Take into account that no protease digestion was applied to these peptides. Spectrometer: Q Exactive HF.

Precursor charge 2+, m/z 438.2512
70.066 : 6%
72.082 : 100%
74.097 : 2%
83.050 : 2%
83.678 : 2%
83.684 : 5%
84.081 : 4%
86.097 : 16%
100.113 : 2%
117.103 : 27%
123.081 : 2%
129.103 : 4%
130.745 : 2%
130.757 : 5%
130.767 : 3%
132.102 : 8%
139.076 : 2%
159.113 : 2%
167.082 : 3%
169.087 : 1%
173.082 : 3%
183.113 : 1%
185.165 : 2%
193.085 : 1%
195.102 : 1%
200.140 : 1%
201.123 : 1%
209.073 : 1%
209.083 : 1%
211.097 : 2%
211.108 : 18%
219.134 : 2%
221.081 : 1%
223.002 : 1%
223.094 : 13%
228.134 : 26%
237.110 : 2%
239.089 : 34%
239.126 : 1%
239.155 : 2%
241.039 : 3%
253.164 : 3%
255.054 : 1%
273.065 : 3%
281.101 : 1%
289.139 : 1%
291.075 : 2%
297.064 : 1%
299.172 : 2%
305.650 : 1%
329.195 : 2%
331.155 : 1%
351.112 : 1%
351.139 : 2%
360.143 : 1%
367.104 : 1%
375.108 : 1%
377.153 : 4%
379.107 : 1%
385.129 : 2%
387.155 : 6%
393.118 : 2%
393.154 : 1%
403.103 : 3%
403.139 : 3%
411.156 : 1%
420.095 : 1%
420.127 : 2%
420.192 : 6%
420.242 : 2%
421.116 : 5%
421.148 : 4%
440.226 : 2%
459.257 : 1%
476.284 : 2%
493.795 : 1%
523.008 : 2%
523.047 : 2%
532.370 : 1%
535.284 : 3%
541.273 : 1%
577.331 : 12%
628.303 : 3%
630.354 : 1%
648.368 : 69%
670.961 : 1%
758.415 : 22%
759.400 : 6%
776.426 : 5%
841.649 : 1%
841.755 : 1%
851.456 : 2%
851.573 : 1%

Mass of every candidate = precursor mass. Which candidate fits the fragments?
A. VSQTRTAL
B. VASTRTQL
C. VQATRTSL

Answer: C, VQATRTSL.

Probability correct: 99%
What each peak is: 132.102: y1, 219.134: y2, 476.284: y4, 577.331: y5, 648.368: y6, 776.426: y7, 228.134: b2, 299.172: b3, 201.123: y2-18, 459.257: y4-17, 630.354: y6-18, 758.415: y7-18, 759.400: y7-17, 211.108: b2-17, 200.140: a2, 329.195: int(ATR), 72.082: imm. V, 86.097: imm. L/I